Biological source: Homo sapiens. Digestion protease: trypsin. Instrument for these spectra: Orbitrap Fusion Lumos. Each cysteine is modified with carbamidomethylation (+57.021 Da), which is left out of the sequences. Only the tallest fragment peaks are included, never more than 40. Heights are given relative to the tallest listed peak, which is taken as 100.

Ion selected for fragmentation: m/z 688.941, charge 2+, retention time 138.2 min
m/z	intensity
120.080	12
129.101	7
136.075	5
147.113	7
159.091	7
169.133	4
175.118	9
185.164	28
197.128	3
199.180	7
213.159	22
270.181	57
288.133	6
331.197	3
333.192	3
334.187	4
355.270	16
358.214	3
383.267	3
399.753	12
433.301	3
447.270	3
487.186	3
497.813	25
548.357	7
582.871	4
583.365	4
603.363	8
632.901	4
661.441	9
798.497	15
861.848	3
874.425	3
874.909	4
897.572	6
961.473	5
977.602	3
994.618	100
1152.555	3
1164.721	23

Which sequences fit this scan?
1) LVGLPVHLLFLR - 0.99

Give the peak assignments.
120.080: imm F
169.133: int(PV-CO)
175.118: y1+
185.164: a2+
197.128: int(PV)
213.159: b2+
270.181: b3+
334.187: int(PVH)
355.270: a4+
383.267: b4+
399.753: y6++
447.270: int(LPVH)
497.813: y8++
548.357: y4+
582.871: y10++
661.441: y5+
798.497: y6+
897.572: y7+
977.602: y8-NH3+
994.618: y8+
1164.721: y10+

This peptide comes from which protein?
Uncharacterized protein C6orf136 (C6orf136, Q5SQH8), residues 233 to 244.

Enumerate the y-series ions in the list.
y1, y4, y5, y6, y7, y8 and y10.

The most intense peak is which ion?
m/z 994.618 is identified as y8+, representing the last 8 residues (PVHLLFLR), charge 1+.